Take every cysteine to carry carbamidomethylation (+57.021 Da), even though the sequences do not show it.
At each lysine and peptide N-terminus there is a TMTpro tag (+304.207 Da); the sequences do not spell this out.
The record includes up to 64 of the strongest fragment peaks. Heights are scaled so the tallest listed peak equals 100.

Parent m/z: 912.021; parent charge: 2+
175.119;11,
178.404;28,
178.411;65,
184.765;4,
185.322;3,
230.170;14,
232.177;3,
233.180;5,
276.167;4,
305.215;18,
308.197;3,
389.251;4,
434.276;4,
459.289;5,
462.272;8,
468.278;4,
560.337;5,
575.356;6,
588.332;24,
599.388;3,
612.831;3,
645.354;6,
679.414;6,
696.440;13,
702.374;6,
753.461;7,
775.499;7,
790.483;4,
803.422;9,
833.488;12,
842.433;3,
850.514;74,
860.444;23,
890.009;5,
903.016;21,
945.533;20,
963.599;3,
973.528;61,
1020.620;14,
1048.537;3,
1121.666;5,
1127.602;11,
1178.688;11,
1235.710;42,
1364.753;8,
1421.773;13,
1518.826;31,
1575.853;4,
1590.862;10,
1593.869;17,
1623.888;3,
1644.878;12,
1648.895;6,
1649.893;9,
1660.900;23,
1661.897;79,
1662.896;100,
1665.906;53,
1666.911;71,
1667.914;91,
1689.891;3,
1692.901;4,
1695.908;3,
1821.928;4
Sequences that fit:
- PGEGGTGLPGPPLITR (confidence 99%)
Molecular formula: C75[13C]7H136N20[15N]2O24; Theoretical neutral mass: 1822.0273 Da; Matched intensity: 40%; Bond coverage: 14 of 15; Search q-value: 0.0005; From protein: Receptor-type tyrosine-protein phosphatase kappa (PTPRK, Q15262); Location: 368-383; Organism: Homo sapiens; Neutral mass: 1822.027 Da; Order not shown by the fragments: P12-L13
Annotated peaks:
175.119;11 <y1>,
178.404;28 <unknown>,
178.411;65 <unknown>,
184.765;4 <unknown>,
185.322;3 <unknown>,
230.170;14 <unknown>,
232.177;3 <unknown>,
233.180;5 <unknown>,
276.167;4 <y2>,
305.215;18 <tag ion>,
308.197;3 <int. PPL>,
389.251;4 <y3>,
434.276;4 <unknown>,
459.289;5 <b2>,
462.272;8 <int. PGPPL>,
468.278;4 <unknown>,
560.337;5 <a3>,
575.356;6 <int. PGPPLI>,
588.332;24 <b3>,
599.388;3 <y5>,
612.831;3 <unknown>,
645.354;6 <b4>,
679.414;6 <y6-NH3>,
696.440;13 <y6>,
702.374;6 <b5>,
753.461;7 <y7>,
775.499;7 <unknown>,
790.483;4 <unknown>,
803.422;9 <b6>,
833.488;12 <y8-NH3>,
842.433;3 <b7-H2O>,
850.514;74 <y8>,
860.444;23 <b7>,
890.009;5 <unknown>,
903.016;21 <p-H2O(2+)>,
945.533;20 <a8>,
963.599;3 <y9>,
973.528;61 <b8>,
1020.620;14 <y10>,
1048.537;3 <unknown>,
1121.666;5 <y11>,
1127.602;11 <b10>,
1178.688;11 <y12>,
1235.710;42 <y13>,
1364.753;8 <y14>,
1421.773;13 <y15>,
1518.826;31 <unknown>,
1575.853;4 <unknown>,
1590.862;10 <unknown>,
1593.869;17 <unknown>,
1623.888;3 <unknown>,
1644.878;12 <unknown>,
1648.895;6 <unknown>,
1649.893;9 <unknown>,
1660.900;23 <unknown>,
1661.897;79 <unknown>,
1662.896;100 <unknown>,
1665.906;53 <unknown>,
1666.911;71 <unknown>,
1667.914;91 <unknown>,
1689.891;3 <unknown>,
1692.901;4 <unknown>,
1695.908;3 <unknown>,
1821.928;4 <unknown>

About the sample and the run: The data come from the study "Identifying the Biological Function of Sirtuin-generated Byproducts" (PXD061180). Source species: Homo sapiens. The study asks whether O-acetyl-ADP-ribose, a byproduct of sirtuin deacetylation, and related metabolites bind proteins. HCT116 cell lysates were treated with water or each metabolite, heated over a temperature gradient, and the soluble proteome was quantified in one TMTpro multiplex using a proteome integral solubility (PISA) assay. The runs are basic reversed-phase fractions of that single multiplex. Sample details: strain: HCT116; material: cell lysate; extract: soluble fraction after 48-58 °C heat gradient; multiplexed treatments: water control, O-acetyl-ADP-ribose, ADP-ribose, nicotinamide, NAD, AMP (1 mM each). Enzymatic digestion was performed using trypsin. The measurements used Orbitrap Fusion Lumos as the mass spectrometer and HCD for fragmentation.